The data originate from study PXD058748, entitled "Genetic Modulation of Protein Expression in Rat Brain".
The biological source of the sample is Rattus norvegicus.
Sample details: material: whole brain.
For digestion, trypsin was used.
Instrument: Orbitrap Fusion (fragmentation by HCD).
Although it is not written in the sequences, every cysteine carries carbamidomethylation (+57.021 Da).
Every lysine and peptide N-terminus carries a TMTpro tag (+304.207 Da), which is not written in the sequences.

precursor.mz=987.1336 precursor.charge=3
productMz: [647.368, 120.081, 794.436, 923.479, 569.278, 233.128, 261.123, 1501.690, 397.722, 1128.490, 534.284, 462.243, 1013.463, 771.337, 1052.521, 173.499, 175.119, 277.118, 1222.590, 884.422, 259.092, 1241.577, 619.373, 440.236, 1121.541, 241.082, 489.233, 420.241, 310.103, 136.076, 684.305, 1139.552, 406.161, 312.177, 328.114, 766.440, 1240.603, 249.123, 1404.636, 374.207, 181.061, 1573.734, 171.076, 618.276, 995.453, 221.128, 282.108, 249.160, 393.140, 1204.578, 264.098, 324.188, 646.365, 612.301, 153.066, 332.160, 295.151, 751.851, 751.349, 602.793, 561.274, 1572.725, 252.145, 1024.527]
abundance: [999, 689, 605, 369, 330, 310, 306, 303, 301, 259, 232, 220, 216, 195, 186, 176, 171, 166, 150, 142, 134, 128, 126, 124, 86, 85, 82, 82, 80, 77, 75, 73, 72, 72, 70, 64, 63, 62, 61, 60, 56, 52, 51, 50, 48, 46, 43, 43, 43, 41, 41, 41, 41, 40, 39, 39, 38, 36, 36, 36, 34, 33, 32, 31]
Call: DNLFEESTFAPYIDELSDEQHR
Confidence in the match: almost certain, 99%
Runners-up: none close
Error: -1.8 ppm; Cleavages seen: 21 of 21; From protein: Reticulon-1 (Rtn1, Q64548); Position in protein: 250-271; Organism: Rattus norvegicus; Precursor neutral mass: 2958.379 Da
Peak identities: F immonium = 120.081, Y immonium = 136.076, y1 = 175.119, internal-TF-CO = 221.128, internal-PY-CO = 233.128, internal-EE-H2O = 241.082, internal-TF = 249.123, internal-EE = 259.092, internal-PY = 261.123, internal-FE = 277.118, y2-NH3 = 295.151, y2 = 312.177, internal-APY = 332.160, internal-PYI = 374.207, internal-FEE = 406.161, b1 = 420.241, y3 = 440.236, internal-PYID = 489.233, b2 = 534.284, y4 = 569.278, internal-PYIDE = 618.276, a3 = 619.373, b3 = 647.368, y5 = 684.305, y12++ = 751.349, y12++ M+1 = 751.851, a4 = 766.440, y6 = 771.337, b4 = 794.436, y7 = 884.422, b5 = 923.479, y8-H2O = 995.453, y8 = 1013.463, a6 = 1024.527, b6 = 1052.521, b7-H2O = 1121.541, y9 = 1128.490, b7 = 1139.552, b8-H2O = 1222.590, b8 = 1240.603, y10 = 1241.577, y11 = 1404.636, y12 = 1501.690, y13 = 1572.725, y13 M+1 = 1573.734